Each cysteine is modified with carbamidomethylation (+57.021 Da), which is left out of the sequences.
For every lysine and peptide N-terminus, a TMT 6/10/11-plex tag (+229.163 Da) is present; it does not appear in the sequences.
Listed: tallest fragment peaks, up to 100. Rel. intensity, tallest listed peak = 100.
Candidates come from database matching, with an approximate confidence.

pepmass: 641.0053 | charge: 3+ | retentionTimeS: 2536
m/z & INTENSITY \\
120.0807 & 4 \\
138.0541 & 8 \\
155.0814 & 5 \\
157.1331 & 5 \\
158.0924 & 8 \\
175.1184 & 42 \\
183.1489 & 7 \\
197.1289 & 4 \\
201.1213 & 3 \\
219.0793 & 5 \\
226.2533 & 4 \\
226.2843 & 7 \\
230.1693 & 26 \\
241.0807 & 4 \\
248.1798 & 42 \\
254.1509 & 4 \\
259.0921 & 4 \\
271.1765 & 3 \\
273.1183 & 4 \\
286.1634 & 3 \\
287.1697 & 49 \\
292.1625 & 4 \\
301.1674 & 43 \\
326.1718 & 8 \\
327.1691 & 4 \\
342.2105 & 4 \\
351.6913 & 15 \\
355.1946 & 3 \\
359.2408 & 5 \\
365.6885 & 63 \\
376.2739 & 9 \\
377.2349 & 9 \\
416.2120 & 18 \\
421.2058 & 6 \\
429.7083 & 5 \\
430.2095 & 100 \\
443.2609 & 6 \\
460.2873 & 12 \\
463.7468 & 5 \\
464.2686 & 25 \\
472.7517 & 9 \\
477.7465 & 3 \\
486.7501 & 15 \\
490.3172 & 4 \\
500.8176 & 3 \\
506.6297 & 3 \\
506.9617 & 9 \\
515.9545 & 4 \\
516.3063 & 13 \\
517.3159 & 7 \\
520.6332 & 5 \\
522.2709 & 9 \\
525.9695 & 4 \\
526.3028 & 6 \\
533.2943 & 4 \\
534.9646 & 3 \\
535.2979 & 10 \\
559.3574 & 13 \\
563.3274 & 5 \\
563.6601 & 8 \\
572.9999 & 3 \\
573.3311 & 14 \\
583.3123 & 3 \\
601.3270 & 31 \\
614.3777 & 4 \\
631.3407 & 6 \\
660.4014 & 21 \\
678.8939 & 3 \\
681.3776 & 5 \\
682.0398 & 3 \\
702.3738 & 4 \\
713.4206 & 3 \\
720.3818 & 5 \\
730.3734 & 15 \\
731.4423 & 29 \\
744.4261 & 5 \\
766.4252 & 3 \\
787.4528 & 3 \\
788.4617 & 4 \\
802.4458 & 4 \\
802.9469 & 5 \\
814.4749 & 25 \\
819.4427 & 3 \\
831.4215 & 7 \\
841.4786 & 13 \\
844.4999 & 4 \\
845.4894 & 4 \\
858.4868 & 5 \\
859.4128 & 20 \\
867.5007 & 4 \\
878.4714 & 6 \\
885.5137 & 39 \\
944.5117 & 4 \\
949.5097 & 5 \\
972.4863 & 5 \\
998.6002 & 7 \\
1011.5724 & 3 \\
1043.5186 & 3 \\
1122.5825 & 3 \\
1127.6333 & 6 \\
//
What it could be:
1. FSHEEIAM[+15.9949]ATVTALR, 99%
Mods: oxidation on M8 | Intensity explained: 62% | Source protein: Fructose-bisphosphate aldolase A (ALDOA, P04075) | Species: Homo sapiens | Neutral mass: 1919.994 Da | Residues whose order the peaks leave open: A13-L14
Fragment assignments:
  120.0807 immonium F
  158.0924 y1-NH3
  175.1184 y1
  201.1213 internal TV
  219.0793 internal AM[+15.9949]
  230.1693 cleaved tag
  241.0807 internal EE-H2O
  259.0921 internal EE
  271.1765 y2-NH3
  292.1625 b3-H2O^2+
  301.1674 b3^2+
  342.2105 y3-NH3
  359.2408 y3
  365.6885 b4^2+
  377.2349 b1
  421.2058 b5-H2O^2+
  430.2095 b5^2+
  443.2609 y4-NH3
  460.2873 y4
  464.2686 b2
  477.7465 b6-H2O^2+
  486.7501 b6^2+
  522.2709 b7^2+
  559.3574 y5
  573.3311 a3
  583.3123 b3-H2O
  601.3270 b3
  660.4014 y6
  702.3738 a4
  713.4206 y7-H2O
  730.3734 b4
  731.4423 y7
  814.4749 y8-CH4SO
  831.4215 a5
  859.4128 b5
  878.4714 y8
  885.5137 y9-CH4SO
  949.5097 y9
  972.4863 b6
  998.6002 y10-CH4SO
  1043.5186 b7
  1127.6333 y11-CH4SO

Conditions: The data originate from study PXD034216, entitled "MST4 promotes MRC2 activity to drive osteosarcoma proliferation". The analysed material came from Homo sapiens. Recorded for this sample: strain: SaOS-2; material: osteosarcoma cells; tmt mix: MST4 overexpression and empty vector control, three replicates each. The protein sample was treated with trypsin for digestion. Fragmentation: HCD; instrument: Orbitrap Fusion.